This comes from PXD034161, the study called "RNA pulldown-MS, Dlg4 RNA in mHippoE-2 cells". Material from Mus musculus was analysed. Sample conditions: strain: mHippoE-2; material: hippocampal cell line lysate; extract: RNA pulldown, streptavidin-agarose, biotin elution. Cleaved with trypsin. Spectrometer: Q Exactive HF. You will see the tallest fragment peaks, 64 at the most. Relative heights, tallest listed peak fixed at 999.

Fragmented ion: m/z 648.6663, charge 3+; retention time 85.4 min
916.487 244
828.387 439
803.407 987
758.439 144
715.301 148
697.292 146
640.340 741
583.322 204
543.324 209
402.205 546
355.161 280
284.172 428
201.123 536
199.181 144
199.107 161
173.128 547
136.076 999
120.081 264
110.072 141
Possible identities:
- ISPEQWSSLLYGDLAHK (confidence 90%)
Mods: none; Elemental formula: C89H134N22O27; Calculated monoisotopic mass: 1942.9789 Da; Error: -0.9 ppm; Share of listed intensity explained: 85%; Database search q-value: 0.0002; Source protein: Roquin-2 (Rc3h2, P0C090); Residues: 295-311; Taxon: Mus musculus; Observed mass: 1942.977 Da; Residues whose order the peaks leave open: I1-S2, P3-S7, S8-L9, D13-A15, H16-K17
Assignments: 110.07 -> immonium H | 136.08 -> immonium Y | 173.13 -> a2 | 201.12 -> b2 | 284.17 -> y2 | 355.16 -> int(PEQ) | 402.21 -> y7++ | 583.32 -> y5 | 640.34 -> y6 | 715.30 -> int(PEQWSS) | 803.41 -> y7 | 828.39 -> b7 | 916.49 -> y8